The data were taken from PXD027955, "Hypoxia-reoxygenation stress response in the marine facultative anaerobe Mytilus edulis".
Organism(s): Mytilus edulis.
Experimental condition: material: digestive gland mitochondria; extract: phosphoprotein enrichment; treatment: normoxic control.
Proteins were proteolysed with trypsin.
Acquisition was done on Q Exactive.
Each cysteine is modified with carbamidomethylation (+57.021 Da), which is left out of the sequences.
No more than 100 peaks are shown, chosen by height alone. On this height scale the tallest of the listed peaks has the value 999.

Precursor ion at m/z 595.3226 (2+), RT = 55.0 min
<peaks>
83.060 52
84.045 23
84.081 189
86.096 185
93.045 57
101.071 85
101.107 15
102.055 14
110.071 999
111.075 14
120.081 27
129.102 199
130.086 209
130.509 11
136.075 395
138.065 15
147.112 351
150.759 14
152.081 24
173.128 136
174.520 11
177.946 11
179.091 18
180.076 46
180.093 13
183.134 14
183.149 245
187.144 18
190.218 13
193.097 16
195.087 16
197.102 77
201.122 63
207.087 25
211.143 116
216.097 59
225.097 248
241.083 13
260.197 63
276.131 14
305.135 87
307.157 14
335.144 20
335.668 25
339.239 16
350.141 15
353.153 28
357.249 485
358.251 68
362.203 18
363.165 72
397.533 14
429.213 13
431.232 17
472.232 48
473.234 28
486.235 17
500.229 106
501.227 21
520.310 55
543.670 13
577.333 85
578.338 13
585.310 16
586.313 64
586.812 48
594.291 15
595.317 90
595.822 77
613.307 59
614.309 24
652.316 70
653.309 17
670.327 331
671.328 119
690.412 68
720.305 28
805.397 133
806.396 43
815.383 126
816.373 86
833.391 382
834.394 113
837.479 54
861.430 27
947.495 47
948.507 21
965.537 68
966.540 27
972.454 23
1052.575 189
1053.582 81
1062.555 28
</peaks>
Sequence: HSQFIGYPIK [almost certain, 99%]
Modifications: none; Formula: C57H84N14O14; Error: +1.3 ppm; Intensity explained: 88%; Source protein: HSP90A (MEDL_57432, A0A8S3UNI6); Protein positions: 464-473; Organism: Mytilus edulis
Fragment annotation:
ion	m/z
immonium Q-NH3	84.05
immonium K-NH3	84.08
immonium L/I	86.10
immonium Q	101.07
immonium K	101.11
immonium H	110.07
immonium H isotope	111.08
immonium F	120.08
y_1-H2O	129.10
y_1-NH3	130.09
immonium Y	136.08
y_1	147.11
int. PI-CO	183.15
a_2	197.10
b_2-H2O	207.09
int. PI	211.14
int. SQ	216.10
b_2	225.10
y_2	260.20
int. QF	276.13
b_5++	307.16
b_3-H2O	335.14
b_6++	335.67
y_3-H2O	339.24
b_3	353.15
y_3	357.25
y_3 isotope	358.25
int. SQF	363.17
a_4	472.23
a_4 isotope	473.23
b_4	500.23
y_4	520.31
y_5	577.33
y_5 isotope	578.34
a_5	585.31
p-H2O++	586.31
p-H2O++ isotope	586.81
p++	595.32
p++ isotope	595.82
b_5	613.31
b_5 isotope	614.31
b_6-H2O	652.32
b_6-NH3	653.31
b_6	670.33
b_6 isotope	671.33
y_6	690.41
a_7	805.40
a_7 isotope	806.40
b_7-H2O	815.38
b_7-NH3	816.37
b_7	833.39
b_7 isotope	834.39
y_7	837.48
y_8	965.54
y_8 isotope	966.54
y_9	1052.58
y_9 isotope	1053.58